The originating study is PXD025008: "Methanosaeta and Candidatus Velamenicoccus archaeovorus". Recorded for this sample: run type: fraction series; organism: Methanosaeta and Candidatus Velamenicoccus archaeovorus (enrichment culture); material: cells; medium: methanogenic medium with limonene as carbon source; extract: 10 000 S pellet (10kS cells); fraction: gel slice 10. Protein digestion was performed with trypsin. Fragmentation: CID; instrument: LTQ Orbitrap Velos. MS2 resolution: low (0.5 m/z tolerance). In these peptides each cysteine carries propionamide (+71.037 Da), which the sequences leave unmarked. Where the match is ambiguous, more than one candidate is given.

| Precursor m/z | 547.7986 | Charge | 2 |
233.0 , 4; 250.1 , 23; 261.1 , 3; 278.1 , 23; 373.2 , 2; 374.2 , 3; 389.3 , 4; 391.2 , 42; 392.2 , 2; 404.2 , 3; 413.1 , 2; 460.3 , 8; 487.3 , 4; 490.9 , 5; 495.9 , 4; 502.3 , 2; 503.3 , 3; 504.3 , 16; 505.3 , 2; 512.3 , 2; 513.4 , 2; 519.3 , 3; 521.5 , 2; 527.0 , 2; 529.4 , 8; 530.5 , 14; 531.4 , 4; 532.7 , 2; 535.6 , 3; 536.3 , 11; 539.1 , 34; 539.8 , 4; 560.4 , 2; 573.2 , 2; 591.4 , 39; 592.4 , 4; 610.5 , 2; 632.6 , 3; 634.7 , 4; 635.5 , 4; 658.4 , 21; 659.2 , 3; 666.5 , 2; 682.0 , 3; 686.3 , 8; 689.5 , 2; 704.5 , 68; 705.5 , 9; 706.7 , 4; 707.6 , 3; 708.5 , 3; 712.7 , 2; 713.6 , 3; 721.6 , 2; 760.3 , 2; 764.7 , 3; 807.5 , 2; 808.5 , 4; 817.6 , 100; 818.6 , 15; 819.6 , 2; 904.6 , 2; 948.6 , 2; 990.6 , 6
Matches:
1) NYLIMALEK: almost certain
Mods: none | Chemical formula: C50H83N11O14S | Cleavages seen: 6 of 8 | Residues whose order the peaks leave open: N1-Y2, L7-E8
Peak labels: 817.6 is y7, 704.5 is y6, 391.2 is b3, 591.4 is y5, 539.1 is p-H2O^2, 278.1 is b2, 250.1 is a2, 504.3 is b4, 818.6 is y7 iso1, 705.5 is y6 iso1, 460.3 is y4, 592.4 is y5 iso1, 389.3 is y3, 487.3 is b4-NH3, 374.2 is b3-NH3, 261.1 is b2-NH3, 689.5 is b6-NH3, 392.2 is b3 iso1, 505.3 is b4 iso1, 373.2 is b3-H2O, 948.6 is b8